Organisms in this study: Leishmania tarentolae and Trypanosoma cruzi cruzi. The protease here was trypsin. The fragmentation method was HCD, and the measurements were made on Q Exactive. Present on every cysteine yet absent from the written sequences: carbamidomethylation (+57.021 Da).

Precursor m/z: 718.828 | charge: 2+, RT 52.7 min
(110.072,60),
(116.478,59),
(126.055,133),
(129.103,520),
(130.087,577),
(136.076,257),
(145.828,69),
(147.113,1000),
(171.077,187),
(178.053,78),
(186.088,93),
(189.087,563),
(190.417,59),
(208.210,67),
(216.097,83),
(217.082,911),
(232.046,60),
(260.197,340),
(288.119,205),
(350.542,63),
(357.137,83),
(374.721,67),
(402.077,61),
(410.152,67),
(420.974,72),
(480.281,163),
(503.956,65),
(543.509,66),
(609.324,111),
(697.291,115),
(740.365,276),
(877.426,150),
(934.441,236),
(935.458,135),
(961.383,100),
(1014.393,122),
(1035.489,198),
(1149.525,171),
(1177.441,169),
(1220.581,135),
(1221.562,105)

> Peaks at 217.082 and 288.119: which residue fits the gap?
A difference of 71.037 is observed; it matches alanine (A), residue mass 71.037.

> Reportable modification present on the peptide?
The answer is no.

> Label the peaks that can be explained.
110.072	immonium H
129.103	y1-H2O+
130.087	y1-NH3+
136.076	immonium Y
147.113	y1+
186.088	internal AN
189.087	a2+
216.097	internal NT
217.082	b2+
260.197	y2+
288.119	b3+
480.281	y4+
609.324	y5+
697.291	b7+
740.365	y6+
877.426	y7+
934.441	y8+
1014.393	b10+
1035.489	y9+
1220.581	y11+

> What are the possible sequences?
1. SEANTGHMEGYIK, probability 99%

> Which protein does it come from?
Uncharacterized protein (LtaPh_3427800, A0A640KTJ7, Leishmania tarentolae), residues 43 to 55.